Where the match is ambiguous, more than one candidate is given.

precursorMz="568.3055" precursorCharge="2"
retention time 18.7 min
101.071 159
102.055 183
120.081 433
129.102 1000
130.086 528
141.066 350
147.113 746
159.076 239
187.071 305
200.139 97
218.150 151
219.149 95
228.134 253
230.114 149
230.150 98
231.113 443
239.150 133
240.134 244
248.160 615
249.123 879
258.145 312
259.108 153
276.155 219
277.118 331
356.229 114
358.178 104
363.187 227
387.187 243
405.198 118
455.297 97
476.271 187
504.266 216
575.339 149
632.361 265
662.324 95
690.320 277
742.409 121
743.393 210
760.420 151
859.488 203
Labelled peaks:
- imm. Q, 101.07
- a(1), 102.06
- imm. F, 120.08
- y(1)-H2O, 129.10
- y(1)-NH3, 130.09
- y(1), 147.11
- internal-VQ-CO, 200.14
- internal-VQ, 228.13
- a(2), 249.12
- y(2)-H2O, 258.15
- b(2)-H2O, 259.11
- y(2), 276.16
- b(2), 277.12
- internal-VQK, 356.23
- b(3)-H2O, 358.18
- y(3)-H2O, 387.19
- y(3), 405.20
- internal-VQKV, 455.30
- y(4), 504.27
- y(5), 632.36
- y(6)-H2O, 742.41
- y(6)-NH3, 743.39
- y(6), 760.42
- y(7), 859.49
Peptide: EFVQKVEEK
P(correct): 99%
Monoisotopic mass: 1134.5921 Da
Precursor mass error: +3.8 ppm
Intensity explained: 66%
Bond coverage: 7 of 8
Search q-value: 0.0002
Organism: Mus musculus
Order taken from the database: E1-F2

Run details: The biological material was derived from Mus musculus. The sample: fraction: SAX fraction pH 11. Digestion of the proteins employed trypsin. Fragmentation method: HCD.